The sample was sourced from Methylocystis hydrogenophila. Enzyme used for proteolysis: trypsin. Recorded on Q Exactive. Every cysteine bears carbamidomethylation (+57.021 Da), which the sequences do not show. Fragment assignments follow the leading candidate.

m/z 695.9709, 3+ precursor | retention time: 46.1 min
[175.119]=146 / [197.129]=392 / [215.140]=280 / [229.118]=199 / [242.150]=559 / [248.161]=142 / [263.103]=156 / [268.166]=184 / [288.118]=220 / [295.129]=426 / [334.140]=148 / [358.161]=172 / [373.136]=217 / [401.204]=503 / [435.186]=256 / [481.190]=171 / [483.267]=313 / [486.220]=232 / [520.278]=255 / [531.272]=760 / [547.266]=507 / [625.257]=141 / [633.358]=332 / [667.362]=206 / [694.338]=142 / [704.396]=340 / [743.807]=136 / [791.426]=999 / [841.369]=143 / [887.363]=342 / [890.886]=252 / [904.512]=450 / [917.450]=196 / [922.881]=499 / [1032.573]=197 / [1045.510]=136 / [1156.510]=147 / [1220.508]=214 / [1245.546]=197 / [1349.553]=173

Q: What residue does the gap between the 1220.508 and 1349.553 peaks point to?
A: The separation is 129.045, consistent with glutamate (E) at residue mass 129.043.

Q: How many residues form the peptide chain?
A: It contains 19 residues.

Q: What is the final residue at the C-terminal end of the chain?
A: The residue is arginine (R).

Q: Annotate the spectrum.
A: 175.119 [y1], 531.272 [y5], 694.338 [y6], 841.369 [y7], 1220.508 [y10], 1349.553 [y11], 743.807 [y12(2+)], 887.363 [y15(2+)], 922.881 [y16(2+)], 242.150 [b3], 1245.546 [b12], 1156.510 [y10-64], 890.886 [y16-64(2+)], 288.118 [GET internal]

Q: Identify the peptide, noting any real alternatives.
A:
1. AAVAGETHEYTDM(ox)YPGMAR 0.98

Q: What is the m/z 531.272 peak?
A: For m/z 531.272, the assignment is y5: the last 5 residues (PGMAR), charge 1+.

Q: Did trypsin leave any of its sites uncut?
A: No.